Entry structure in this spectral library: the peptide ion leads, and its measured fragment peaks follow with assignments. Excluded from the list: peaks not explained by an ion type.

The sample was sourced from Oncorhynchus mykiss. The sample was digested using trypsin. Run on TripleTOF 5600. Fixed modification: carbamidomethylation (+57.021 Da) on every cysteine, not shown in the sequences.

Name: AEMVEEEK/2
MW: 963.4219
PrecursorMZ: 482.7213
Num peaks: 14
201.088 353 b2
258.147 56 y2-H2O
276.156 71 y2
332.125 63 b3
382.680 35 y6 2+
387.193 105 y3-H2O
405.199 57 y3
473.717 93 prec-H2O 2+
516.231 43 y4-H2O
534.244 257 y4
633.305 244 y5
764.352 999 y6
875.380 71 y7-H2O
893.401 120 y7
Conf.: near certain

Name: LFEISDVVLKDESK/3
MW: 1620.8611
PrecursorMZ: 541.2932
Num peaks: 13
233.162 674 a2
234.145 221 y2
401.204 331 internal SDVV
478.214 331 y4
606.319 442 y5
616.835 447 y11 2+
681.356 999 y12 2+
719.396 784 y6
754.903 791 y13 2+
818.453 442 y7
917.516 331 y8
1032.556 447 y9
1232.678 110 y11
Conf.: near certain

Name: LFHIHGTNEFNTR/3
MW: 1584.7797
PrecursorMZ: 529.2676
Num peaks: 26
233.164 438 a2
251.152 425 internal HI
261.161 118 b2
285.134 236 internal FH
390.210 356 y3
398.223 443 b3
537.279 815 y4
594.795 117 y10 2+
648.307 136 y5-H2O
648.360 118 b5
728.341 27 y12-NH3 2+
762.352 100 y6-H2O
763.325 113 y6-NH3
780.363 440 y6
881.424 116 y7
920.437 235 y8-H2O
921.415 150 y8-NH3
938.433 786 y8
1049.508 66 b9
1057.471 119 y9-H2O
1075.494 592 y9
1170.547 34 y10-H2O
1188.554 67 y10
1325.646 457 y11
1472.702 185 y12
1585.781 999 prec
Conf.: near certain

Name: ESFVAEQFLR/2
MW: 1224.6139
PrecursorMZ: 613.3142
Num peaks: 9
346.142 281 b3-H2O
364.151 211 b3
545.324 281 y4-H2O
692.372 633 y5
763.404 999 y6
862.485 285 y7
1009.553 496 y8
1079.562 141 y9-NH3
1096.590 141 y9
Conf.: near certain